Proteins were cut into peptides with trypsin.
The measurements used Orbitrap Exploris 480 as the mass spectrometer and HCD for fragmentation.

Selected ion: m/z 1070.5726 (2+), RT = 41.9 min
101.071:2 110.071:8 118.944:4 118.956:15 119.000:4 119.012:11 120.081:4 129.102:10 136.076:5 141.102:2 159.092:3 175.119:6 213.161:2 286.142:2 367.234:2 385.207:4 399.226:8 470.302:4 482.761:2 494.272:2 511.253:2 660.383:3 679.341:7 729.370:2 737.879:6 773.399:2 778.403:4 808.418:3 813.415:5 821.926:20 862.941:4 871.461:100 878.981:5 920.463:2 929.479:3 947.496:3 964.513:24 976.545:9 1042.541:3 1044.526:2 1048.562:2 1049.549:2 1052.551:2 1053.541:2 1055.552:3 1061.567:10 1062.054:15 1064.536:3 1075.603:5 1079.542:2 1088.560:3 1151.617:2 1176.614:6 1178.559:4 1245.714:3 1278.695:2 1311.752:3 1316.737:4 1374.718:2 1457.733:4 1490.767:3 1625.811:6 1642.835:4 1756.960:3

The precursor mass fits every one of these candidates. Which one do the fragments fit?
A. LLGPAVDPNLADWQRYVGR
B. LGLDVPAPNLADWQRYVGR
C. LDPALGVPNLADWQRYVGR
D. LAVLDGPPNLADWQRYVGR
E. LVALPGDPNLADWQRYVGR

B, sequence LGLDVPAPNLADWQRYVGR.

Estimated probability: 0.99
Labelled peaks:
175.119	y1
494.272	y4
964.513	y7
1079.542	y8
737.879	y12 2+
773.399	y13 2+
1642.835	y14
821.926	y14 2+
871.461	y15 2+
399.226	b4
1176.614	b12
1490.767	b14
947.496	y7-NH3
1457.733	y12-NH3
729.370	y12-NH3 2+
1625.811	y14-NH3
813.415	y14-NH3 2+
862.941	y15-NH3 2+
920.463	y16-NH3 2+
1061.567	parent-H2O 2+
1062.054	parent-NH3 2+
286.142	int. GLD
385.207	int. GLDV
511.253	int. PNLAD
101.071	immonium Q
136.076	immonium Y
159.092	immonium W